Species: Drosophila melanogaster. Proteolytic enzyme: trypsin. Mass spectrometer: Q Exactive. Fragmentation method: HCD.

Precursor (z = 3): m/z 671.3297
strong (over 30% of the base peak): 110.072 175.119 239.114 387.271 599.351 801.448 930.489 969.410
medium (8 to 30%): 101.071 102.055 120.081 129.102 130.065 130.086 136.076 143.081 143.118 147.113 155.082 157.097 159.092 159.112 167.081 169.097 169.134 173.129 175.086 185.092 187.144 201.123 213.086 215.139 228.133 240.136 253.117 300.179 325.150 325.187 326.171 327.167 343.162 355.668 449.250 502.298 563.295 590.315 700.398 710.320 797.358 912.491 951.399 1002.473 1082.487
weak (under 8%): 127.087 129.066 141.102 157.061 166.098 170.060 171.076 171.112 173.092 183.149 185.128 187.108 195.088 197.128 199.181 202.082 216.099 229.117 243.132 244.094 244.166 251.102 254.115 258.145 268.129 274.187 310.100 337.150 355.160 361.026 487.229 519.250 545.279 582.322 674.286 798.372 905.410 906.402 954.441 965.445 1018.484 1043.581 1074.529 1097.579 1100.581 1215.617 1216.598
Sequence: HTPLNM(ox)SN(deam)GIETTPDLVR
Reliability: 0.99
Mods: oxidation on M6 and deamidation on N8
Elemental formula: C84H138N24O31S
Error: -0.4 ppm
Explained intensity: 57%
Precursor neutral mass: 2010.967 Da
Assigned peaks:
599.351 y5
930.489 y8
801.448 y7
110.072 immonium H
239.114 b2
387.271 y3
175.119 y1
969.410 b9
300.179 y5(2+)
700.398 y6
185.092 internal PD-CO
563.295 b5
102.055 immonium E
215.139 internal IE-CO
449.250 b4
213.086 internal PD
502.298 y4
951.399 b9-H2O
355.668 b6(2+)
326.171 internal PDL
143.118 internal GI-CO
325.187 internal PLN
201.123 internal DL-CO
1082.487 b10
797.358 b7
228.133 internal LN
243.132 internal IE
1043.581 y9
229.117 internal DL
171.112 internal GI
1215.617 y11
905.410 b9-CH4SO
545.279 b5-H2O
582.322 y5-NH3
674.286 internal PLNM(ox)SN(deam)
274.187 y2